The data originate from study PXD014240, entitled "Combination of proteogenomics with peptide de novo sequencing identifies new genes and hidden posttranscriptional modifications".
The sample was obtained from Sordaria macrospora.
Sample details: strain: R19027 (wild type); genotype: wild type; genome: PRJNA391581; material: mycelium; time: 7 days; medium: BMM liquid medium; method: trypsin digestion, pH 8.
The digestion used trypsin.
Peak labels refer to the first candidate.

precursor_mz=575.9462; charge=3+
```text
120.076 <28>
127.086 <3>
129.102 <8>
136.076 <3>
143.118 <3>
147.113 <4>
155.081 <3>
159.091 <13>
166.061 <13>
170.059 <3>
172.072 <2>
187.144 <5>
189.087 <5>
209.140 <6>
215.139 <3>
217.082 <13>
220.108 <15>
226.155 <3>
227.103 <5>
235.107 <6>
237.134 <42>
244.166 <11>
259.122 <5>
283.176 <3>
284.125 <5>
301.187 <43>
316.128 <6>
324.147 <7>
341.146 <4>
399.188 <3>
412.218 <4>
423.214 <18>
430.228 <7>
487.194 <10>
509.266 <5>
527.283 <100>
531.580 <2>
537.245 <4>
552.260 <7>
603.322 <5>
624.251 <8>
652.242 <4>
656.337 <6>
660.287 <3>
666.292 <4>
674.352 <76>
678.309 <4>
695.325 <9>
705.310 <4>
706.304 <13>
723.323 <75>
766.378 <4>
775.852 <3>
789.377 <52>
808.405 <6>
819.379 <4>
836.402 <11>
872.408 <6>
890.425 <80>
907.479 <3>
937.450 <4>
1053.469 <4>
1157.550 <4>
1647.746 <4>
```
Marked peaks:
y(1) +K	147.113
y(2) +P	244.166
y(3) +G	301.187
y(4) +E	430.228
y(5) +P	527.283
y(6) +F	674.352
y(7) +D	789.377
y(8) +T	890.425
b(2) +VH	237.134
b(3) +W	423.214
b(4) +E	552.260
b(5) +N	666.292
b(6) +G	723.323
b(7) +L	836.402
b(8) +T	937.450
y(1)-18	129.102
y(2)-18	226.155
y(3)-18	283.176
y(4)-18	412.218
y(5)-18	509.266
y(6)-18	656.337
y(8)-18	872.408
y(11)-17	1157.550
b(6)-18	705.310
b(7)-17	819.379
a(2)	209.140
a(6)	695.325
a(7)	808.405
internal GP-28	127.086
internal GP	155.081
internal NG	172.072
internal LT-28	187.144
internal TD-28	189.087
internal LT	215.139
internal TD	217.082
internal PE	227.103
internal PEG	284.125
internal WE	316.128
internal HW	324.147
internal WENG	487.194
imm. W	159.091
Likeliest peptide: VHWENGLTDFPEGPK, confident
Chemical formula: C79H112N20O24; Error: +0.5 ppm; Backbone bonds with an ion: 13 of 14; From protein: CRAL-TRIO domain-containing protein (SMACR_03012, A0A8S8ZM19); Residues the ladder does not order: V1-H2